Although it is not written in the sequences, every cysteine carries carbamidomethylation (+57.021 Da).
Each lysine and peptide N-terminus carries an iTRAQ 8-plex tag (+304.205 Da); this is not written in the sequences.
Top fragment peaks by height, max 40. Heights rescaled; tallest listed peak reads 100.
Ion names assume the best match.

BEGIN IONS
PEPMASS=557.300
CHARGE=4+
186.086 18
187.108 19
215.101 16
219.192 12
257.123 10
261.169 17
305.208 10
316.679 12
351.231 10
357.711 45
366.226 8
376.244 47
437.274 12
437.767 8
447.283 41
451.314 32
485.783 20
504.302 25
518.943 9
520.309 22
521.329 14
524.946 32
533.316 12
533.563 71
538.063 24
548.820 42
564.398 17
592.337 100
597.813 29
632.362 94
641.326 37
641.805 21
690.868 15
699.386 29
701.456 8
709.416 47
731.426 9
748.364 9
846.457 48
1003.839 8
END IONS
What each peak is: 592.34 = y9-H3PO4²⁺, 632.36 = b4, 846.46 = b6, 376.24 = b1, 548.82 = y8-H3PO4²⁺, 447.28 = b2, 641.33 = y9²⁺, 451.31 = y1, 597.81 = y8²⁺, 699.39 = y11-H3PO4²⁺, 504.30 = b3, 520.31 = y7-H3PO4²⁺, 187.11 = int(VS), 186.09 = int(GQ), 564.40 = y2, 215.10 = int(VD), 690.87 = y10²⁺, 437.27 = y5²⁺, 305.21 = intact tag, 257.12 = int(AGQ), 351.23 = y3²⁺, 731.43 = b5, 748.36 = y11²⁺, 701.46 = y3
Proposed peptide: AAGQVDVSGPS[+79.9663]TAHIK (confidence 0.80); alternatively AAGQVDVSGPST[+79.9663]AHIK (confidence 0.15)
Observed mass: 2225.171 Da

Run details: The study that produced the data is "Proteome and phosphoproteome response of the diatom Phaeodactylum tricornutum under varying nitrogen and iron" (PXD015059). The sample was prepared from Phaeodactylum tricornutum. Run on LTQ Orbitrap Velos.